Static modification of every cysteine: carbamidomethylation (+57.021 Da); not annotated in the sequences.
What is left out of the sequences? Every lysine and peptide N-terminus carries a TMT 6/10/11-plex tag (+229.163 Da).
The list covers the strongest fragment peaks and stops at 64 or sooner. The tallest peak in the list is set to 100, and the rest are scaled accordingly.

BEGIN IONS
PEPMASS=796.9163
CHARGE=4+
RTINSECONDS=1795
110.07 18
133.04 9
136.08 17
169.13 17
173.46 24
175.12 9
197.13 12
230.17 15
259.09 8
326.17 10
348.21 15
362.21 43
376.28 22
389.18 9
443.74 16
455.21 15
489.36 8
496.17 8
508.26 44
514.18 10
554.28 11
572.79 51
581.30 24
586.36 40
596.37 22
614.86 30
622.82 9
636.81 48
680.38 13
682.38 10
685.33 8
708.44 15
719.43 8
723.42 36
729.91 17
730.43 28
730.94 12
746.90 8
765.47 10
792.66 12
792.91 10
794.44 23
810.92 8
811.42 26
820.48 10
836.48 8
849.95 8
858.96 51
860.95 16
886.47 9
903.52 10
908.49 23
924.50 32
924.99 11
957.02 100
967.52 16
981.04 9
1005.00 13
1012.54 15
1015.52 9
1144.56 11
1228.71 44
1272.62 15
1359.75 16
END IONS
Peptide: VWAHYEEQPVEEVMPVLEEKER, probability 0.99
Modified residues: only the fixed ones
Elemental formula: C138[13C]8H224N32[15N]2O43S
Monoisotopic mass: 3183.6316 Da
Precursor error: +1.4 ppm
Explained intensity: 66%
Backbone bonds with an ion: 13 of 21
Measured neutral mass: 3183.636 Da
Identified fragments: 110.07 Imm-H, 136.08 Imm-Y, 169.13 int PV-CO, 175.12 y1, 197.13 int PV, 230.17 whole tag, 259.09 int EE, 326.17 int PVE, 362.21 b4++, 443.74 b5++, 455.21 int PVEE, 508.26 b6++, 554.28 int PVEEV, 572.79 b7++, 586.36 b3, 614.86 y8++, 636.81 b8++, 680.38 y9++, 723.42 b4, 729.91 y10++, 792.66 precursor-NH3++++, 792.91 precursor-NH3++++ M+1, 794.44 y11++, 849.95 y12-H2O++, 858.96 y12++, 886.47 b5, 908.49 y13++, 957.02 y14++, 1012.54 y15-NH3++, 1015.52 b6, 1144.56 b7, 1228.71 y8, 1272.62 b8, 1359.75 y9

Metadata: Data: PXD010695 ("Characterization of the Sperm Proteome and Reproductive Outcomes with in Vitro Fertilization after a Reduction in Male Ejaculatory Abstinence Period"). Taxon: Homo sapiens. Peptides were produced with trypsin as the protease. For these measurements the instrument was Orbitrap Fusion and fragmentation was done by HCD.